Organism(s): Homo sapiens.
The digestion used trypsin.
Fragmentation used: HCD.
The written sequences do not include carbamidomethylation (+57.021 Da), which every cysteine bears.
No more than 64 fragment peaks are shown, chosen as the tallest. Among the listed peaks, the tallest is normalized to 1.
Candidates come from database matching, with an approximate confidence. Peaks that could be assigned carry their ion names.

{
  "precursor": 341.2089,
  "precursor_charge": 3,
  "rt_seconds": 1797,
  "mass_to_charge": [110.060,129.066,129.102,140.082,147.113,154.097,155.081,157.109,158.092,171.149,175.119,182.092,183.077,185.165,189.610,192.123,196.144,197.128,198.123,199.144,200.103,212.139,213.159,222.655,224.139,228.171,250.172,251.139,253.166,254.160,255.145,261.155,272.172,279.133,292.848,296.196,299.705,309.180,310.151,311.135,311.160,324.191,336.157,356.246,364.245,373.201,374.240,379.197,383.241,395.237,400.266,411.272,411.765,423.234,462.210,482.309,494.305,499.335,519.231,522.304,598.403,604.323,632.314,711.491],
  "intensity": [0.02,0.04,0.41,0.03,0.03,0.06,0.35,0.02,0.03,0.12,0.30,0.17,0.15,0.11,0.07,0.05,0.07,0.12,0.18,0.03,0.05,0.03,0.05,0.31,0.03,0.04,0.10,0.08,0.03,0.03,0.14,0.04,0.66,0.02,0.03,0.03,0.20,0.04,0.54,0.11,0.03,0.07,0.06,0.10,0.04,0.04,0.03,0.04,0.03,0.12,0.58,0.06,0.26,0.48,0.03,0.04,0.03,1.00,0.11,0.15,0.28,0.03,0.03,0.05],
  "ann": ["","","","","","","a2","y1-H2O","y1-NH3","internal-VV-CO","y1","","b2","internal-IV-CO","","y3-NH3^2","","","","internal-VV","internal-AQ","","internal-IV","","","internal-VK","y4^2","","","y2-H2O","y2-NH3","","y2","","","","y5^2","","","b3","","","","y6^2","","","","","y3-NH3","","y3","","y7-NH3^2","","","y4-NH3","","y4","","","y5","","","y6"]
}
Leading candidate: [Gln->pyro-Glu]-QAQIVVKPR [0.99]
Modified residues: cyclisation to pyroglutamate on the N-terminus
Chemical formula: C46H80N14O12
Error: -3.1 ppm
Bonds covered: 7 of 8
From protein: Coiled-coil domain-containing protein 43 (CCDC43, Q96MW1)
Protein's organism: Homo sapiens
Order taken from the database: Q1-A2